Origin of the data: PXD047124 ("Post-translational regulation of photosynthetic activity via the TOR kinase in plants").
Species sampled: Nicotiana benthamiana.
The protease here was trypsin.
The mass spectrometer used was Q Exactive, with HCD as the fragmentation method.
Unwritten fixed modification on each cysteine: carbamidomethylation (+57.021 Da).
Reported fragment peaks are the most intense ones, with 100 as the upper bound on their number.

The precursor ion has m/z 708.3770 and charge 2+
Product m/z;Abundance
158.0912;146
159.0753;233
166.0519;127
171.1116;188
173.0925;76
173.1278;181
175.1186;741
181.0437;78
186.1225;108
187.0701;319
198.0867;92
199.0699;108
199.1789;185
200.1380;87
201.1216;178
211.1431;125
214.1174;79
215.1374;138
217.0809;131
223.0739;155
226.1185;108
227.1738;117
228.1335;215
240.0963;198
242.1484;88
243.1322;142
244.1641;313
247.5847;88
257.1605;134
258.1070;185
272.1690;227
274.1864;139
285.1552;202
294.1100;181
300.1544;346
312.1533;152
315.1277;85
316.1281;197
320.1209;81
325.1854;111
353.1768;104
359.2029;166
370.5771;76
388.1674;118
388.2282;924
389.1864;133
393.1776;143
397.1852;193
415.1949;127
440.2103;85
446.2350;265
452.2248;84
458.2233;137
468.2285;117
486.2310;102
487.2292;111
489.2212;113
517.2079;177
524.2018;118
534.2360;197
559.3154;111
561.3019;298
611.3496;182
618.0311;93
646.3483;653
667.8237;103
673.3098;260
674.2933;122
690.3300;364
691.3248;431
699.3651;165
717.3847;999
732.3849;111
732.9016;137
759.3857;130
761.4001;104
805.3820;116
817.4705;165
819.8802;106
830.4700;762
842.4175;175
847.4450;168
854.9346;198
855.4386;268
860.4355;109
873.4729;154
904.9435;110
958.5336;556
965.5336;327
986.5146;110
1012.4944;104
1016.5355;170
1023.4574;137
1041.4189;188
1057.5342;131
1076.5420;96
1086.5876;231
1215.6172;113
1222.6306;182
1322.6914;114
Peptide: LSEQQLASLSSPR (0.99)
Molecular formula: C59H102N18O22 | Calculated monoisotopic mass: 1414.7416 Da | Precursor error: -1.5 ppm | Backbone bonds with an ion: 11 of 12 | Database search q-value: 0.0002 | Precursor neutral mass: 1414.739 Da
Peak assignments: y1-NH3 = 158.0912 | a2 = 173.1278 | y1 = 175.1186 | b2 = 201.1216 | y2 = 272.1690 | b3-H2O = 312.1533 | y3 = 359.2029 | b4-H2O = 440.2103 | y4 = 446.2350 | b4 = 458.2233 | y5 = 559.3154 | y6 = 646.3483 | b6 = 699.3651 | y7 = 717.3847 | y8 = 830.4700 | y9 = 958.5336 | y10 = 1086.5876 | y11 = 1215.6172